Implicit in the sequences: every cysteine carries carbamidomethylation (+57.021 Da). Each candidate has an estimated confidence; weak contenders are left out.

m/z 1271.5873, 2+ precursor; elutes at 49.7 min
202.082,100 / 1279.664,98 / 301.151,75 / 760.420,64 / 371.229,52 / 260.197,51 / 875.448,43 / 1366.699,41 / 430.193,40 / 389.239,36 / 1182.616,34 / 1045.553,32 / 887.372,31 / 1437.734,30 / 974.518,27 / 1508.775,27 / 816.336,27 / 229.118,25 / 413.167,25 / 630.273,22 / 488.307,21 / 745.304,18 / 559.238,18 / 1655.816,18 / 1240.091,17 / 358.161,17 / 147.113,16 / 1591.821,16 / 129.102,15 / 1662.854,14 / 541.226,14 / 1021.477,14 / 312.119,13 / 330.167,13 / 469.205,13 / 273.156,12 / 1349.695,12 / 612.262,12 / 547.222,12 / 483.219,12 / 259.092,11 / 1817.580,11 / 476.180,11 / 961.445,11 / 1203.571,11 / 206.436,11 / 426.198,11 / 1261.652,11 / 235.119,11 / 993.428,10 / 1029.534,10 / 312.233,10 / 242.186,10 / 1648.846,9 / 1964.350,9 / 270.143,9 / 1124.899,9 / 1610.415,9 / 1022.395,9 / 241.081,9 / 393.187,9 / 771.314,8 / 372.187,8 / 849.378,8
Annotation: y1 = 147.113, y2 = 260.197, y3 = 389.239, y4 = 488.307, y7 = 760.420, y8 = 875.448, y9 = 974.518, y10 = 1045.553, y11 = 1182.616, y12 = 1279.664, y13 = 1366.699, y14 = 1437.734, y15 = 1508.775, y16 = 1655.816, b2 = 202.082, b3 = 301.151, b4 = 430.193, b5 = 559.238, b6 = 630.273, b7 = 745.304, b8 = 816.336, b9 = 887.372, y1-H2O = 129.102, y2-H2O = 242.186, y3-H2O = 371.229, y12-H2O = 1261.652, y17-CH4SO = 1662.854, b4-NH3 = 413.167, b5-H2O = 541.226, b6-H2O = 612.262, a3 = 273.156, VE internal = 229.118, PH internal = 235.119, EE-H2O internal = 241.081, EE internal = 259.092, TVE internal = 330.167, VEE internal = 358.161, GNTV internal = 372.187, ASPH internal = 393.187
Candidate sequences:
1. SNVEEADAAM[Oxidation]AASPHAVDGNTVELK [high, 99%]
Modified residues: oxidation on M10
Chemical formula: C104H168N30O42S
Theoretical neutral mass: 2541.1653 Da
Precursor error: -2.1 ppm
Matched intensity: 81%
Backbone bonds with an ion: 21 of 24
Protein match: Heterogeneous nuclear ribonucleoprotein A0 (HNRNPA0, Q13151)
Protein's organism: Homo sapiens

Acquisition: The sample under study is from Homo sapiens. Sample conditions: clinical group: histologically normal; time: fetal; material: brain; extract: basic reversed-phase peptide fractionation; method: basic reversed-phase fractionation, LTQ Orbitrap Elite; fraction: 11. Fragmentation | HCD.